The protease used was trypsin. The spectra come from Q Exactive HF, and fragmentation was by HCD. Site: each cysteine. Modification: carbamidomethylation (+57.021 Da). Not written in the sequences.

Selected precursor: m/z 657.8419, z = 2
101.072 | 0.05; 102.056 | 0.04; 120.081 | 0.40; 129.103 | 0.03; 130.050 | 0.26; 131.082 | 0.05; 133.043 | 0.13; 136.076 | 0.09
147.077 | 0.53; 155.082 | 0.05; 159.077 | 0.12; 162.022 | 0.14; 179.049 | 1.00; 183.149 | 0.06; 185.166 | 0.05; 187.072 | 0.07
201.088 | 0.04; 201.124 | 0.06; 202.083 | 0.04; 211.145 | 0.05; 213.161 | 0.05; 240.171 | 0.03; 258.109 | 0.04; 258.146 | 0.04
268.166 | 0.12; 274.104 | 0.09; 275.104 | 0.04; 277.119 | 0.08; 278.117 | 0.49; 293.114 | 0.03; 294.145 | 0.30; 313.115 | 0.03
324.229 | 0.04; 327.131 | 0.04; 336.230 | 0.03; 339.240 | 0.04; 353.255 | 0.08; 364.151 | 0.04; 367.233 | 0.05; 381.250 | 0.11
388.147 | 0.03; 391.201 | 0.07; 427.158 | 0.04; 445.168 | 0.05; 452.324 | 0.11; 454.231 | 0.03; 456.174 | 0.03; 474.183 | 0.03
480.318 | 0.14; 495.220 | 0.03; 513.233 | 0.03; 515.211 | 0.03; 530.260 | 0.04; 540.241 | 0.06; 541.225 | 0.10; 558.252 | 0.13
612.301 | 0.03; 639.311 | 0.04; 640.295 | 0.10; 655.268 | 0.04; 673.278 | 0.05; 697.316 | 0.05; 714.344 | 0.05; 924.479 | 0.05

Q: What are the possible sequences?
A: DANSGLVGPIIVC
Estimated probability: 99%

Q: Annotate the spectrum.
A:
  179.049 y1
  278.117 y2
  558.252 b6
  133.043 C(cam) immonium
  268.166 internal-GPI
  159.077 a2
  381.250 internal-GPII
  541.225 b6-NH3
  640.295 b7-NH3
  187.072 b2
  391.201 y3
  540.241 b6-H2O
  697.316 b8-NH3
  367.233 internal-LVGP
  924.479 b10
  714.344 b8
  445.168 b5
  427.158 b5-H2O
  258.146 internal-SGL
  324.229 internal-PII
  530.260 a6
  639.311 b7-H2O
  388.147 b4

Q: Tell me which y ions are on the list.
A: y1, y2 and y3.

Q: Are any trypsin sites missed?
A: No missed sites.

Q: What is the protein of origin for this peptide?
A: Hephaestin-like protein isoform X1 (LOC116308768, A0A6P8J5W3, Actinia tenebrosa), residues 914 to 926.

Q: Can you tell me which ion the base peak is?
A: The peak at m/z 179.049 belongs to y1, i.e. the last residue (C), charge 1+.